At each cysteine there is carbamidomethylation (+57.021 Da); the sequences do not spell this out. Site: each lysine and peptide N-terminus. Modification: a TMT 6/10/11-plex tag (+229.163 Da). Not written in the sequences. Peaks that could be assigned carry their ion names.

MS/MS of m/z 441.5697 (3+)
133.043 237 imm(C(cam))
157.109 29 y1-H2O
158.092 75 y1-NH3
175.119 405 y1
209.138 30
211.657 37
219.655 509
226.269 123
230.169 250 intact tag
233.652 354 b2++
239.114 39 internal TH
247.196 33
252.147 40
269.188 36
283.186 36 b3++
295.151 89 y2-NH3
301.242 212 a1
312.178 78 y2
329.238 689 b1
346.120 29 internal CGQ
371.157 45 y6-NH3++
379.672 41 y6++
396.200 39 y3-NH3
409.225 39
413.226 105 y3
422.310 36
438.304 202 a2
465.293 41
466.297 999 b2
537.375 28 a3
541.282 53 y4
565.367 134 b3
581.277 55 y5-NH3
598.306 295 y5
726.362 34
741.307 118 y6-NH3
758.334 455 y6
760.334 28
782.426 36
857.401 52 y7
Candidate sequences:
- VHVCGQTHR (99%)
Modified residues: only the fixed ones | Chemical formula: C52[13C]4H92N19[15N]O15S | Bond coverage: 8 of 8 | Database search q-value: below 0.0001 | Species: Homo sapiens | Observed mass: 1321.687 Da

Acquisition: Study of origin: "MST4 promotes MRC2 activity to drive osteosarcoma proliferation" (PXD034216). Sample organism: Homo sapiens. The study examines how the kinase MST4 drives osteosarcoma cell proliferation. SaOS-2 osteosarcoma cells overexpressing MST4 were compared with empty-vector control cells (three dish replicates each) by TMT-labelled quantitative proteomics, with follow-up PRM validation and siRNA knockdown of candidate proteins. Recorded for this sample: strain: SaOS-2; material: osteosarcoma cells; tmt mix: MST4 overexpression and empty vector control, three replicates each. Digestion protease: trypsin. Spectra from Orbitrap Fusion, fragmentation method HCD.